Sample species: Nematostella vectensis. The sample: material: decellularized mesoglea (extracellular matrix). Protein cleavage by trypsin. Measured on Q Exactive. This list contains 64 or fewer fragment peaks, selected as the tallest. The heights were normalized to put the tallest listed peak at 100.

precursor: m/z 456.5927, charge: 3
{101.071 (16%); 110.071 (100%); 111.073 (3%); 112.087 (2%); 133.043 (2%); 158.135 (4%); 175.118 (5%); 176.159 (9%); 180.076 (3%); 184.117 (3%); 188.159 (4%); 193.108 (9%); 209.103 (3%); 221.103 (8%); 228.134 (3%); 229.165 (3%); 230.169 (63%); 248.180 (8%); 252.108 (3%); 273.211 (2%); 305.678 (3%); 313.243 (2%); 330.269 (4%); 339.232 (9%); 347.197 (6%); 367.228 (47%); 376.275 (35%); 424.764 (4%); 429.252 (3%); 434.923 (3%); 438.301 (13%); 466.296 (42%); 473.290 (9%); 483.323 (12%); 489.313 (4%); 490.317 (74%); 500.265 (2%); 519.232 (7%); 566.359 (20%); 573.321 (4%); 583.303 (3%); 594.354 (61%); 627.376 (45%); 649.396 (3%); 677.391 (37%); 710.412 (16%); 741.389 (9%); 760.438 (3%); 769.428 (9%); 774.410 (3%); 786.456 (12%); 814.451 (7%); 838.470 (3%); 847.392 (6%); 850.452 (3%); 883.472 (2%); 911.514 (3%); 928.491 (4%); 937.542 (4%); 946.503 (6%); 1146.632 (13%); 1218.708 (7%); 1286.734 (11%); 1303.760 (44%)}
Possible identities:
* (+229.16)-HVQM(+15.99)HNK(+229.16) [firm]
PTMs: a TMT 6/10/11-plex tag on the N-terminus, oxidation on M4 and a TMT 6/10/11-plex tag on K7 | Calculated monoisotopic mass: 1366.7545 Da | Precursor mass error: +1.3 ppm | Bond coverage: 6 of 6 | Order not shown by the fragments: none
Assigned peaks: 376.275 -> y(1), 490.317 -> y(2), 627.376 -> y(3), 774.410 -> y(4), 367.228 -> b(1), 184.117 -> b(1)++, 466.296 -> b(2), 594.354 -> b(3), 741.389 -> b(4), 473.290 -> y(2)-NH3, 305.678 -> y(3)-NH3++, 710.412 -> y(4)-CH4SO, 838.470 -> y(5)-CH4SO, 937.542 -> y(6)-CH4SO, 677.391 -> b(4)-CH4SO, 814.451 -> b(5)-CH4SO, 928.491 -> b(6)-CH4SO, 339.232 -> a(1), 438.301 -> a(2), 566.359 -> a(3), 228.134 -> int(VQ), 252.108 -> int(HN), 101.071 -> imm Q, 110.071 -> imm H, 230.169 -> intact tag, 111.073 -> imm H iso1